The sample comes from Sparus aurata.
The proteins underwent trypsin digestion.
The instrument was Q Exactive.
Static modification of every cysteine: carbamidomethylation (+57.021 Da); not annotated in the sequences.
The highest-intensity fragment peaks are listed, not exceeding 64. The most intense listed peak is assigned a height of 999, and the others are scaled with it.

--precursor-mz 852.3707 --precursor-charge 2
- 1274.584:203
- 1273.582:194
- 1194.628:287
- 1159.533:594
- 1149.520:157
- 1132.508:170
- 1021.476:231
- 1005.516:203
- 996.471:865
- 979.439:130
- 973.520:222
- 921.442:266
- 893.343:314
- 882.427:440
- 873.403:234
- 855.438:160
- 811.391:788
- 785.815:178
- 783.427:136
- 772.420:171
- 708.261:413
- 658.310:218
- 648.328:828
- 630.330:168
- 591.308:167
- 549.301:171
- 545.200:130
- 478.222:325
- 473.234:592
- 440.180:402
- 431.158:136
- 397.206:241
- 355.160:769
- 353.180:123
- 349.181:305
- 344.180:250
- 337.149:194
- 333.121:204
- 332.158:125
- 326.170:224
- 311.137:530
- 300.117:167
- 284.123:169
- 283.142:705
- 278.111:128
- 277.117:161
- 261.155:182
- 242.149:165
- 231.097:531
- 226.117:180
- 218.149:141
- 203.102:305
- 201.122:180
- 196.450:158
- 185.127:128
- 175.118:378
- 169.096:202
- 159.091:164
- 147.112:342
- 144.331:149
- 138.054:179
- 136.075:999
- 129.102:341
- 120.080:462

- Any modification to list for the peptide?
  Yes. To report: cyclisation to pyroglutamate on the N-terminus.

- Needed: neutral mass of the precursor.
  1702.727 Da; that is (m/z − 1.00728) times 2.

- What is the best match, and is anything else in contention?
  [Gln->pyro-Glu]-QTSMNYNAYGLESSR - firm

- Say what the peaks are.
  imm. Y: 136.075
y1: 175.118
b3: 300.117
y3-NH3: 332.158
internal SMN: 333.121
y3: 349.181
b4: 431.158
y4: 478.222
b5: 545.200
y5: 591.308
y6: 648.328
b6: 708.261
y7: 811.391
y8: 882.427
b8: 893.343
y9-NH3: 979.439
y9: 996.471
y10: 1159.533
y11: 1273.582
y11 M+1: 1274.584

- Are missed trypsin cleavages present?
  Missed sites: 0.